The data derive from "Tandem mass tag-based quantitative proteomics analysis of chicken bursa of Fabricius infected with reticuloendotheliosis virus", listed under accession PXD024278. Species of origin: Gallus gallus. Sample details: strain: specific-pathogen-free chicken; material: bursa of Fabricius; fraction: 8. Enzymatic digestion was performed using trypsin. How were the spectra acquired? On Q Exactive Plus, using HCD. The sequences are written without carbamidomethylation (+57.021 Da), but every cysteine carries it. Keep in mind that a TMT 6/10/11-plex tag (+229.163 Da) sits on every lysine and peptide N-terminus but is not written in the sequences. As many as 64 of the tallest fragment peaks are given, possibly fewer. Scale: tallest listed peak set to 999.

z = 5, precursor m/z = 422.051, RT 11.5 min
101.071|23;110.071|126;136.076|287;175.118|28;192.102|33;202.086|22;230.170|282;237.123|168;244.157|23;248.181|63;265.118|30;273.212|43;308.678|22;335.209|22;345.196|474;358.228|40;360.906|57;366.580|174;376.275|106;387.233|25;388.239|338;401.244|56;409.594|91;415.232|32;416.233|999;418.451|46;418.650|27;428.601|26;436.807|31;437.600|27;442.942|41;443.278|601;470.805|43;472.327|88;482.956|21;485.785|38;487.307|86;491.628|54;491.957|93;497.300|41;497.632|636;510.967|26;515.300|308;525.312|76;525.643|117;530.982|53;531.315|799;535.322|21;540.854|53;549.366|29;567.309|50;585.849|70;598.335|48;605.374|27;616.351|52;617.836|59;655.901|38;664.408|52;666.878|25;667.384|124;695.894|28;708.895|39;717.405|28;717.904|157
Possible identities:
1) DAVTYTEHAKRK (99%)
Modified residues: only the fixed ones | Calculated monoisotopic mass: 2105.2202 Da | Intensity explained: 77%
Peak labels:
101.071|23 "none";110.071|126 "immonium H";136.076|287 "immonium Y";175.118|28 "none";192.102|33 "none";202.086|22 "none";230.170|282 "intact tag";237.123|168 "int. TY-CO";244.157|23 "none";248.181|63 "none";265.118|30 "int. TY";273.212|43 "none";308.678|22 "none";335.209|22 "none";345.196|474 "b1";358.228|40 "none";360.906|57 "none";366.580|174 "y5(3+)";376.275|106 "y1";387.233|25 "none";388.239|338 "a2";401.244|56 "none";409.594|91 "y6(3+)";415.232|32 "none";416.233|999 "b2";418.451|46 "parent-H2O(5+)";418.650|27 "parent-H2O(5+) isotope";428.601|26 "none";436.807|31 "y3-NH3(2+)";437.600|27 "none";442.942|41 "none";443.278|601 "y7(3+)";470.805|43 "none";472.327|88 "y4-NH3(2+)";482.956|21 "none";485.785|38 "none";487.307|86 "a3";491.628|54 "none";491.957|93 "none";497.300|41 "none";497.632|636 "y8(3+)";510.967|26 "none";515.300|308 "b3";525.312|76 "none";525.643|117 "none";530.982|53 "none";531.315|799 "y9(3+)";535.322|21 "none";540.854|53 "y5-NH3(2+)";549.366|29 "y5(2+)";567.309|50 "none";585.849|70 "none";598.335|48 "b4-H2O";605.374|27 "y6-NH3(2+)";616.351|52 "b4";617.836|59 "none";655.901|38 "y7-NH3(2+)";664.408|52 "y7(2+)";666.878|25 "none";667.384|124 "none";695.894|28 "none";708.895|39 "none";717.405|28 "none";717.904|157 "none"